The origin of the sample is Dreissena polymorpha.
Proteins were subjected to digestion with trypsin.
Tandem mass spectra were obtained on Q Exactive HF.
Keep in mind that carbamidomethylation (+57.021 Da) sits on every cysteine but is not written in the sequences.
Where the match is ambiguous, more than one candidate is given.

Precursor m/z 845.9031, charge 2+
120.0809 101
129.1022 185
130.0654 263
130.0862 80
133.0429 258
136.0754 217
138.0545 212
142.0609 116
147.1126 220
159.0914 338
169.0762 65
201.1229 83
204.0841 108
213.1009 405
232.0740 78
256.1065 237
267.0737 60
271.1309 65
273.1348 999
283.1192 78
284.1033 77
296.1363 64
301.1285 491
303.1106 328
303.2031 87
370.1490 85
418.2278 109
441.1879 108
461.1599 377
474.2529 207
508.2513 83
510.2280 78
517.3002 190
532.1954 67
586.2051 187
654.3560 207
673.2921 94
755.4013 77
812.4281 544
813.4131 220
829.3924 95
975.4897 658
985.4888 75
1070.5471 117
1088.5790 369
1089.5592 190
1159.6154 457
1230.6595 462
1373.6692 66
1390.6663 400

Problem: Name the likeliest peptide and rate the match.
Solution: NWCAALYGTHVDGVK
Estimated confidence: 0.99

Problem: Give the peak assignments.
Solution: y1-H2O = 129.10, y1-NH3 = 130.09, C(cam) immonium = 133.04, Y immonium = 136.08, y1 = 147.11, W immonium = 159.09, internal CA = 232.07, a2 = 273.13, b2-H2O = 283.12, b2-NH3 = 284.10, internal GTH = 296.14, b2 = 301.13, internal CAA = 303.11, y3 = 303.20, y4 = 418.23, b3 = 461.16, y5 = 517.30, b4 = 532.20, b5-NH3 = 586.21, y6 = 654.36, y7 = 755.40, y8 = 812.43, y9 = 975.49, y10-H2O = 1070.55, y10 = 1088.58, y11 = 1159.62, y12 = 1230.66, y13-NH3 = 1373.67, y13 = 1390.67

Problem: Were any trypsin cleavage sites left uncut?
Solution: Missed cleavages: none.

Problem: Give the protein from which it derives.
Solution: Uncharacterized protein (DPMN_101509, A0A9D4R964), residues 115 to 129.

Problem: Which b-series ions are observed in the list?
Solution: b2, b3 and b4.

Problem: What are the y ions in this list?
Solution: y1, y3, y4, y5, y6, y7, y8, y9, y10, y11, y12 and y13.